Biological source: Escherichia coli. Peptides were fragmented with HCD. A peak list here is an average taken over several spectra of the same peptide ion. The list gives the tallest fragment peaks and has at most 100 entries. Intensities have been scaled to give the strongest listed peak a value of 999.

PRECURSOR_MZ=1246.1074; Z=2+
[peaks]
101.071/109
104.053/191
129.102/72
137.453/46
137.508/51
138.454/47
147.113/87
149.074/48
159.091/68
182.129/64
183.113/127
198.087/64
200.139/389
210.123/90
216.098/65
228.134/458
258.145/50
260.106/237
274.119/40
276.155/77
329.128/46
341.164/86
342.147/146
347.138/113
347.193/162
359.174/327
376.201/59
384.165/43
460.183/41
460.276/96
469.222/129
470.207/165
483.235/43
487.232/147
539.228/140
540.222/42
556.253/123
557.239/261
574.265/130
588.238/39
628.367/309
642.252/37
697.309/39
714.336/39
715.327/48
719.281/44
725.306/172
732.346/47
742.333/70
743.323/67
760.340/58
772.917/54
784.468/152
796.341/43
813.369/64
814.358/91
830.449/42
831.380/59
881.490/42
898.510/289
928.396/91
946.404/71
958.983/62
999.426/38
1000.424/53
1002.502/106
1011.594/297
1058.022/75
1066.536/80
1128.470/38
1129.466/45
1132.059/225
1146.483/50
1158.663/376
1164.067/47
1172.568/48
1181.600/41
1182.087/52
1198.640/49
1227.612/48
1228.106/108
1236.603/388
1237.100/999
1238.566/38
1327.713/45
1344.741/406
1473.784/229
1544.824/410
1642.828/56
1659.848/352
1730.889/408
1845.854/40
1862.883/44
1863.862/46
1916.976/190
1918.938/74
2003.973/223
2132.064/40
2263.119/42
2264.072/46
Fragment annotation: 147.113: y1 +K, 276.155: y2 +E, 347.193: y3 +A, 460.276: y4 +L, 628.367: y6 +PA, 784.468: y7 +R, 898.510: y8 +N, 1011.594: y9 +L, 1158.663: y10 +F, 1344.741: y11 +W, 1473.784: y12 +E, 1544.824: y13 +A, 772.917: y13(2+), 1659.848: y14 +D, 1730.889: y15 +A, 1916.976: y16 +W, 958.983: y16(2+), 1002.502: y17(2+) +S, 2264.072: y19 +MQ[+0.9840], 1182.087: y20(2+) +V, 228.134: b2 +QV, 359.174: b3 +M, 1863.862: b15, 129.102: y1-H2O, 258.145: y2-H2O, 881.490: y8-NH3, 1327.713: y11-NH3, 1642.828: y14-NH3, 1058.022: y18-H2O(2+), 210.123: b2-H2O, 341.164: b3-H2O, 342.147: b3-NH3, 470.207: b4-H2O, 557.239: b5-H2O, 743.323: b6-H2O, 814.358: b7-H2O, 1000.424: b9-H2O, 1129.466: b10-H2O, 1845.854: b15-H2O, 101.071: a1, 200.139: a2, 1237.100: prec-H2O(2+), 274.119: int SW, 460.183: int SWAD, 104.053: imm M, 159.091: imm W
Sequence: QVMQ[+0.9840]SWADAEWFLNRPALAEK (0.60); or Q[+0.9840]VMQSWADAEWFLNRPALAEK (0.35)
The peaks do not settle the modification site.